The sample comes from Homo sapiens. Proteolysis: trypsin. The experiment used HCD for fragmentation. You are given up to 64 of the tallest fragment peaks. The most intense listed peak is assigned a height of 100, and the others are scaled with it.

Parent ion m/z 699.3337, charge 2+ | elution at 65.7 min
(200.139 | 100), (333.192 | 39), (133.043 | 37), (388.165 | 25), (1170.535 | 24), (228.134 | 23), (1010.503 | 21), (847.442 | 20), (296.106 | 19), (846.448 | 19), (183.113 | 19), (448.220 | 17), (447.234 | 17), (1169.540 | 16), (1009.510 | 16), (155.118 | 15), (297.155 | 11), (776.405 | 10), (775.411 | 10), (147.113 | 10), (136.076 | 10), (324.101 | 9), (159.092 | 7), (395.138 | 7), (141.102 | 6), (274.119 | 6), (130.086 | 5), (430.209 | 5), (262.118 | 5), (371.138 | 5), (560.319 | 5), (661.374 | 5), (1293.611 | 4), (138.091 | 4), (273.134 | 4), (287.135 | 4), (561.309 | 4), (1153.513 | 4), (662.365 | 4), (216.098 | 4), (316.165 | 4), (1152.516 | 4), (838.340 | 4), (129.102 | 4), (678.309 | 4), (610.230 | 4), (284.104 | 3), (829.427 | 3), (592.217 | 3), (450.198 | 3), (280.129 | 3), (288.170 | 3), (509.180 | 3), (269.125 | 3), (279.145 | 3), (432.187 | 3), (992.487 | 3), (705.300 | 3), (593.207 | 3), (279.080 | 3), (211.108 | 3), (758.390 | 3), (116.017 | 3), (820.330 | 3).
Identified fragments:
147.113	y1
333.192	y2
447.234	y3
560.319	y4
1010.503	y8
1170.535	y9
228.134	b2
388.165	b3
838.340	b7
129.102	y1-H2O
130.086	y1-NH3
316.165	y2-NH3
430.209	y3-NH3
758.390	y6-H2O
829.427	y7-H2O
992.487	y8-H2O
1152.516	y9-H2O
211.108	b2-NH3
371.138	b3-NH3
820.330	b7-H2O
200.139	a2
274.119	int(LC[Carbamidomethyl])
296.106	int(C[Carbamidomethyl]Y-CO)
324.101	int(C[Carbamidomethyl]Y)
395.138	int(C[Carbamidomethyl]YA)
133.043	imm(C(cam))
136.076	imm(Y)
159.092	imm(W)
1153.513	y9-H2O 13C
Proposed peptide: NLC[Carbamidomethyl]YAN[Deamidated]TINWK (60%); else NLC[Carbamidomethyl]YANTINWK selected as M+1 (15%); else NLC[Carbamidomethyl]YANTIN[Deamidated]WK (15%)
From protein: Epidermal growth factor receptor (EGFR, P00533); Taxon: Homo sapiens; Neutral mass: 1396.653 Da